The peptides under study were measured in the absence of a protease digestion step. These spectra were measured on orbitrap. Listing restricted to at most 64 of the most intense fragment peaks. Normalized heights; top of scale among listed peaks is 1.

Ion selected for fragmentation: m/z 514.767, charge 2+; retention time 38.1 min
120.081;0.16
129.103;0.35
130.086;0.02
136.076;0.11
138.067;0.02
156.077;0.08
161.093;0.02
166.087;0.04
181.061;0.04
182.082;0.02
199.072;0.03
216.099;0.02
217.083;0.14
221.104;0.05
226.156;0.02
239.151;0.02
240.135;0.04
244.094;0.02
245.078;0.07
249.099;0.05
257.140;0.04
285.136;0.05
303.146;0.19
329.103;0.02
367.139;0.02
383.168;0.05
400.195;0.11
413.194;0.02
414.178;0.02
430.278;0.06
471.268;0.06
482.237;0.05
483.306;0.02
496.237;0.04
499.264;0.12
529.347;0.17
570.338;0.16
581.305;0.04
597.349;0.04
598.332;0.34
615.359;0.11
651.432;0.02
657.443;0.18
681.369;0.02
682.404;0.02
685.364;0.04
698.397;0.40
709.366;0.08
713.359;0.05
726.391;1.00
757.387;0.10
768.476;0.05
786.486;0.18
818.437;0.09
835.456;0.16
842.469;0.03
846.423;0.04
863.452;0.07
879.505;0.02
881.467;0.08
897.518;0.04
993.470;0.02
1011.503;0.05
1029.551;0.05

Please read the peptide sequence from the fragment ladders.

Precursor m/z 514.767, charge 2+, neutral mass 1027.519 Da.

b ladder, starting at 1.007 for a proton, read from the N-terminus:
b2 244.094: +243.087 = possibly D + Q, or E + N, or G + W
b3 400.195: +156.101 = R
b4 499.264: +99.069 = V
b5 598.332: +99.068 = V
b6 726.391: +128.059 = Q
b7 863.452: +137.061 = H
Beyond the last b ion, up to the whole peptide (MH+, less water): 147.06 = F

Result: [243.087 Da]RVVQHF, incomplete where a mass is shown.

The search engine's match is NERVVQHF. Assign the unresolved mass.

NE weighs 243.086, for the gap of 243.087.
The peptide's calculated mass is 1027.520 Da.

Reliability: secure
Peak identities:
120.081 F immonium
166.087 y1
216.099 a2
244.094 b2
285.136 y2-H2O
303.146 y2
383.168 b3-NH3
400.195 b3
413.194 y3-H2O
414.178 y3-NH3
471.268 a4
482.237 b4-NH3
483.306 RVVQ internal
499.264 b4
570.338 a5
581.305 b5-NH3
598.332 b5
698.397 a6
709.366 b6-NH3
726.391 b6
835.456 a7
846.423 b7-NH3
863.452 b7